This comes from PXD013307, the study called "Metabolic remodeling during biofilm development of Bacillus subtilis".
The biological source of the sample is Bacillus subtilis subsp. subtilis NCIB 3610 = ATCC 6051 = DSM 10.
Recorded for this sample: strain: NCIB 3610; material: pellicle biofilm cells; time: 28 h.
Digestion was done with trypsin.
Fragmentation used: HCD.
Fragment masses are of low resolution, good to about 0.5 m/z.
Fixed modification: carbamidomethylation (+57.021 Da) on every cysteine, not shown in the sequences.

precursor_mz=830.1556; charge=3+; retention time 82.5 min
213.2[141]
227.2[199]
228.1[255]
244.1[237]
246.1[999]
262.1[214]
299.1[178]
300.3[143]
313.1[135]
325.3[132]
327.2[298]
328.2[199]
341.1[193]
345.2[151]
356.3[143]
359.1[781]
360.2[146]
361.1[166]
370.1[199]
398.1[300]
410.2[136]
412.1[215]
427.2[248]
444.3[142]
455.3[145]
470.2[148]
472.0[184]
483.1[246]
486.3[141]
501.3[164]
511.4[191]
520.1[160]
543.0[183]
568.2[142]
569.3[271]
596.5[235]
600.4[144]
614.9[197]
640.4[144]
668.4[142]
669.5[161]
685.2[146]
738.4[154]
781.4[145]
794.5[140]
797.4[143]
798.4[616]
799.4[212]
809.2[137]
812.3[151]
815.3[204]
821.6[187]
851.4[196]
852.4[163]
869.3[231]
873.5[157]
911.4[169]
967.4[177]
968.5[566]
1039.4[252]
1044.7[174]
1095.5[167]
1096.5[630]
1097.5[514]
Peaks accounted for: none made
Top candidate: none found
Neutral mass: 2487.445 Da